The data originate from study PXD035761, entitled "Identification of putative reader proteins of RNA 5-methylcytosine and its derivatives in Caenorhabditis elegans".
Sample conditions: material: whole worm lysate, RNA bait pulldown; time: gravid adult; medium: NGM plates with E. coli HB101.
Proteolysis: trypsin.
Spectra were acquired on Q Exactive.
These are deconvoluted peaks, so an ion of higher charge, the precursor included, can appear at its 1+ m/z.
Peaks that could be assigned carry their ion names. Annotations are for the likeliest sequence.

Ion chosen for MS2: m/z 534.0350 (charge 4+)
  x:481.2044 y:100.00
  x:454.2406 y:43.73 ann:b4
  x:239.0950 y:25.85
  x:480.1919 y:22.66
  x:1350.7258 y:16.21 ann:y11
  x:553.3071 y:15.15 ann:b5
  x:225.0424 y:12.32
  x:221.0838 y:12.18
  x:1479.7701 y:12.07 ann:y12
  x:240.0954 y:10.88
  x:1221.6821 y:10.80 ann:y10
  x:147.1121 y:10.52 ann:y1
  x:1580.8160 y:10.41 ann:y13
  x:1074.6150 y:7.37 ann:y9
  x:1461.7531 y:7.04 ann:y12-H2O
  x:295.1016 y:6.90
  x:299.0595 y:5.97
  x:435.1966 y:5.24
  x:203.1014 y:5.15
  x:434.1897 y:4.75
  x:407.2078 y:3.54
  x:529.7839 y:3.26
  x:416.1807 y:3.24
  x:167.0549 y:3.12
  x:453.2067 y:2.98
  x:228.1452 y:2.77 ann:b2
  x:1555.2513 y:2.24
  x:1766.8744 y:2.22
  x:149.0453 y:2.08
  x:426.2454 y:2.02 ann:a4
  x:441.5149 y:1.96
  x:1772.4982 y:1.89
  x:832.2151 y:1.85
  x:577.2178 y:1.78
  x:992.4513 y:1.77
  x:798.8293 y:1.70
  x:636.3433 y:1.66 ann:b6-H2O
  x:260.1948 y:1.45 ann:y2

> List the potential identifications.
{"RAPEVTEEFTDRLESLIK": "very high, 99%"}

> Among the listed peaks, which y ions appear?
y1, y2, y9, y10, y11, y12 and y13.

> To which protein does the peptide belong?
U3 small nucleolar ribonucleoprotein protein MPP10 (CELE_Y75B8A.7, Q9XW58), residues 389 to 406.

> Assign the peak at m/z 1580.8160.
m/z 1580.8160 is due to y13, that is, the last 13 residues (TEEFTDRLESLIK), charge 1+.